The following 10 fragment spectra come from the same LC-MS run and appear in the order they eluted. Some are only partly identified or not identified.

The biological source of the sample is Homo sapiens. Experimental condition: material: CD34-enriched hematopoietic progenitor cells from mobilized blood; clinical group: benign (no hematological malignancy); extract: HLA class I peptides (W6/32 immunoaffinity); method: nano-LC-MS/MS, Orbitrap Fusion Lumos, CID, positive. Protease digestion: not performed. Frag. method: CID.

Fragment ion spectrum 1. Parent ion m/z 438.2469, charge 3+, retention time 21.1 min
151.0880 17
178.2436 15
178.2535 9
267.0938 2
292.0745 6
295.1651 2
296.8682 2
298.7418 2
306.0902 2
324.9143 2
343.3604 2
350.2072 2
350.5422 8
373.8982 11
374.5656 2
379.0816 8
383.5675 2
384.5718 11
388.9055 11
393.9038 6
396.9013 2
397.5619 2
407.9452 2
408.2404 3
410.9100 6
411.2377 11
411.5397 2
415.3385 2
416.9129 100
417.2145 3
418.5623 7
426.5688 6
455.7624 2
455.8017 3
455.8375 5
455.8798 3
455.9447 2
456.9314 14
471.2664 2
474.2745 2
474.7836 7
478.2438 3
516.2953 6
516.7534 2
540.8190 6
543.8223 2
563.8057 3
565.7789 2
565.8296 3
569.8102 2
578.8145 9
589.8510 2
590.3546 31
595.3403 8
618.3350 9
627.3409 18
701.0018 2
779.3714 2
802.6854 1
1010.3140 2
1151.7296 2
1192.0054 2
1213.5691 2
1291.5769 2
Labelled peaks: no assignments
Ranked matches: unidentified

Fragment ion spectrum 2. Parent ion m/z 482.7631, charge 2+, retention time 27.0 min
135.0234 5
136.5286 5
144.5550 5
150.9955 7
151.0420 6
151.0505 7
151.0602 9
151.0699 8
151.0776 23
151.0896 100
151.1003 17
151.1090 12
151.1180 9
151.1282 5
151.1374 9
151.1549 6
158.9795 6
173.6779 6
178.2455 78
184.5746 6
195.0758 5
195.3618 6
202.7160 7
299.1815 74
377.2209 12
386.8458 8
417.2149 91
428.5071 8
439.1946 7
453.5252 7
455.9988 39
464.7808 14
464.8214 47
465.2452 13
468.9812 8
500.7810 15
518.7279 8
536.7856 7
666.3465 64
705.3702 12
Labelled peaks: no assignments
Ranked matches: no peptide assigned

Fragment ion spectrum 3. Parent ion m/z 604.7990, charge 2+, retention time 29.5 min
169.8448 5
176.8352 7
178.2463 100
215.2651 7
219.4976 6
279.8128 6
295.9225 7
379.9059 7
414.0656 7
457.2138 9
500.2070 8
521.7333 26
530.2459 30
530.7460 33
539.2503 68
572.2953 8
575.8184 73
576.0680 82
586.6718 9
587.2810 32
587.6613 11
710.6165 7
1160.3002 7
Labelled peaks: no assignments
Ranked matches: no peptide assigned

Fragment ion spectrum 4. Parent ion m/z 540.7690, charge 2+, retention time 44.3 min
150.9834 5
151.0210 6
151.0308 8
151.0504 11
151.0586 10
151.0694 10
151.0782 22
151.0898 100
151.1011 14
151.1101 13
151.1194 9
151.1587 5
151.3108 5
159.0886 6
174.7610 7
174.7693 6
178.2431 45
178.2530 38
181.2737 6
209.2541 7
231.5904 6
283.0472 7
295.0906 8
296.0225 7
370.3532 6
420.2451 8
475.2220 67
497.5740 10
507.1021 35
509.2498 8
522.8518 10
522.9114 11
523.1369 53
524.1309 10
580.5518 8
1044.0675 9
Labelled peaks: no assignments
Ranked matches: no reliable match

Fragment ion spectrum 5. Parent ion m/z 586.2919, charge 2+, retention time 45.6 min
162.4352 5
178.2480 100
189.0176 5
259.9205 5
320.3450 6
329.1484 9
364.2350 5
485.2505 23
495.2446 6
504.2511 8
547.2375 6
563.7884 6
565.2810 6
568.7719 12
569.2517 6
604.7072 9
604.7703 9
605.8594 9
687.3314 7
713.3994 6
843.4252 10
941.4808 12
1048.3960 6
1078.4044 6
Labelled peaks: 329.1484 = y2 | 485.2505 = y3 | 495.2446 = b8-NH3(2+) | 687.3314 = b6 | 843.4252 = b7 | 941.4808 = y7
Ranked matches:
1. TESQQIRYF (favoured, 75%)

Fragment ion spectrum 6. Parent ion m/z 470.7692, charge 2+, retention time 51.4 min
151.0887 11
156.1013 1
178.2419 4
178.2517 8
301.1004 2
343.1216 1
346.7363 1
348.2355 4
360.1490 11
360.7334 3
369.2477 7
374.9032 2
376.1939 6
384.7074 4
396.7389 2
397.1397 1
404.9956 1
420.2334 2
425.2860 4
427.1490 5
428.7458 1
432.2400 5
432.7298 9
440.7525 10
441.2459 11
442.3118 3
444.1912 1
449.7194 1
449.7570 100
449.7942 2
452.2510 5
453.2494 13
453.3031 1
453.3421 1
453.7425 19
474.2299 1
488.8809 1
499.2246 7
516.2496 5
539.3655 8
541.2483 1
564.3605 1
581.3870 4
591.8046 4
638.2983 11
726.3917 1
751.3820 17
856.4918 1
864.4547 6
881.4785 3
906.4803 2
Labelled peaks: no assignments
Ranked matches: unassigned

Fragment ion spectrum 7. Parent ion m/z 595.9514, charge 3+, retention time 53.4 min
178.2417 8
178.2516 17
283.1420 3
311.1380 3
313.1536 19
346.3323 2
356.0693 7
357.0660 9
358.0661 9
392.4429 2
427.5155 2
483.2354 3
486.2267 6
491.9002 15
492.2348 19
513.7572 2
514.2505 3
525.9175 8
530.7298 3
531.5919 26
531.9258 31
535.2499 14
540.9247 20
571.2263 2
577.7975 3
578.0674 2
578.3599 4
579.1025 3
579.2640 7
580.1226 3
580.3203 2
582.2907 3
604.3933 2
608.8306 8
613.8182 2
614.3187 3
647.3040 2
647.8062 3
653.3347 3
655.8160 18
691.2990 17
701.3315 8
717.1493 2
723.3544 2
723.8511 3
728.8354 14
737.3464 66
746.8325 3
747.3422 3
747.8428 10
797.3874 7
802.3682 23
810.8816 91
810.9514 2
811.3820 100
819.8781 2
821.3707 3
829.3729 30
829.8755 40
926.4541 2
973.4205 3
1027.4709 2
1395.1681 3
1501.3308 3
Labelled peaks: no assignments
Ranked matches: no peptide assigned

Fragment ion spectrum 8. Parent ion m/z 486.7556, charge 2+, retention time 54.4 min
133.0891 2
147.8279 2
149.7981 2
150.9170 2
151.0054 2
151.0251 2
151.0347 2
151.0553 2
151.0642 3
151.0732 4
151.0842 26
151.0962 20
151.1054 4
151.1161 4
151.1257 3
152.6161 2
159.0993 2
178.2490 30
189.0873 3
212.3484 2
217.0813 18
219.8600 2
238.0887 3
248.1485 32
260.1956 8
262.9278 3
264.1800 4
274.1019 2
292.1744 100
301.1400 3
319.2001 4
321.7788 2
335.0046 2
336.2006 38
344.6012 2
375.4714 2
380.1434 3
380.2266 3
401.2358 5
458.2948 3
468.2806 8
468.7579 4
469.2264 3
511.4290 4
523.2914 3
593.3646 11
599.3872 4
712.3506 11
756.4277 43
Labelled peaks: no assignments
Ranked matches: unknown

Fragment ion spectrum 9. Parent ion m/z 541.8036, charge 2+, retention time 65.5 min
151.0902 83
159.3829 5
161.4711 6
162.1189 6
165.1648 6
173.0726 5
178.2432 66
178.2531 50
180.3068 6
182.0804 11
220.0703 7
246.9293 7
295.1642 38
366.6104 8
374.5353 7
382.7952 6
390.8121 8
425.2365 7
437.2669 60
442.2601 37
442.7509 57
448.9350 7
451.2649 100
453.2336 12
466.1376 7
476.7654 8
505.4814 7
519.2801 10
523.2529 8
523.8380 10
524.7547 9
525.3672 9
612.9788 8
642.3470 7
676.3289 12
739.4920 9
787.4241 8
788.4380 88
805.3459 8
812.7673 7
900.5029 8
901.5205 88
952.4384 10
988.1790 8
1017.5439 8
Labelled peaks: no assignments
Ranked matches: unidentified

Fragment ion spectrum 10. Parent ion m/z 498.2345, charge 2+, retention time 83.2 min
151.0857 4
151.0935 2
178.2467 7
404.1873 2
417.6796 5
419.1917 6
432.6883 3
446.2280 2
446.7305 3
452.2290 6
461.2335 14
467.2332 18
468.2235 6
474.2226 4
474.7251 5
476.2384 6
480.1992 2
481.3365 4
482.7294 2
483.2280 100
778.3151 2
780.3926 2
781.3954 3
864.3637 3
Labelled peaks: no assignments
Ranked matches: unknown